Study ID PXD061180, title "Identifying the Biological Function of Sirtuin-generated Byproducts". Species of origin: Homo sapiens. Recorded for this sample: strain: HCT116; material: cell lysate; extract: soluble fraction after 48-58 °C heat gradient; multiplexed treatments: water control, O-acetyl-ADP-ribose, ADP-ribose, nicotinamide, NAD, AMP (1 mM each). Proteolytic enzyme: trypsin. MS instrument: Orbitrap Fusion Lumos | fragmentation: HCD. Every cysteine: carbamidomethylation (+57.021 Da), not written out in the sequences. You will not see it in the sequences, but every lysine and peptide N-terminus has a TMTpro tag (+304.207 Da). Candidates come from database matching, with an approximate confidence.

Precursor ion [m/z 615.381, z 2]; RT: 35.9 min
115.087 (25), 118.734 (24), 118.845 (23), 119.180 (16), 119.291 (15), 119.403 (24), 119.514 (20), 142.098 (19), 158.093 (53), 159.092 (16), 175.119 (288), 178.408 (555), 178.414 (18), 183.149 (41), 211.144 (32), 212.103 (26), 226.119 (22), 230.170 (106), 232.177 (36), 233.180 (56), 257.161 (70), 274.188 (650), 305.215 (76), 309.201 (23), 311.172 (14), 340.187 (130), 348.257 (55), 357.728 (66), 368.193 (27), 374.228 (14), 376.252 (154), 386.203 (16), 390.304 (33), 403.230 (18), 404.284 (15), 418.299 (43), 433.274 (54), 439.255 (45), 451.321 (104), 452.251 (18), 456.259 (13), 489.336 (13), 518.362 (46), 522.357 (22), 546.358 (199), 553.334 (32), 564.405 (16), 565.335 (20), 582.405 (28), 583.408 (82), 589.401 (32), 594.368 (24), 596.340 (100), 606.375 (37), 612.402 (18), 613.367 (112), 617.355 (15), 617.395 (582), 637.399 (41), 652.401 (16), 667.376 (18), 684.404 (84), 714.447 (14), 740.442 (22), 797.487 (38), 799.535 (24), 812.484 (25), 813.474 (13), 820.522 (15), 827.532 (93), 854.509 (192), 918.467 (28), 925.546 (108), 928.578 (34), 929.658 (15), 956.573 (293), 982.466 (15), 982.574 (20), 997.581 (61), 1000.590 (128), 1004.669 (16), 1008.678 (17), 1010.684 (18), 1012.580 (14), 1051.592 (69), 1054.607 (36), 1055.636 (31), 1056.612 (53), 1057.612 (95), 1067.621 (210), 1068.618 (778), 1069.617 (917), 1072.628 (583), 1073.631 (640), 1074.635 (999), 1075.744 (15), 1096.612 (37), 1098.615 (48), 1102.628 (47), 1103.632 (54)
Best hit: AGLAPLEVR
P(correct): 99%
Modified residues: only the fixed ones
Share of listed intensity explained: 34%
Bonds covered: 8 of 8
Neutral mass: 1228.747 Da
Residues the ladder does not order: none
Peaks accounted for:
175.119: y1+
274.188: y2+
403.230: y3+
613.367: y5+
684.404: y6+
797.487: y7+
854.509: y8+
376.252: b1+
433.274: b2+
546.358: b3+
617.395: b4+
714.447: b5+
827.532: b6+
956.573: b7+
1055.636: b8+
158.093: y1-NH3+
257.161: y2-NH3+
386.203: y3-NH3+
596.340: y5-NH3+
667.376: y6-NH3+
348.257: a1+
518.362: a3+
589.401: a4+
799.535: a6+
928.578: a7+
606.375: precursor-H2O++
340.187: int PLE
439.255: int PLEV
305.215: whole tag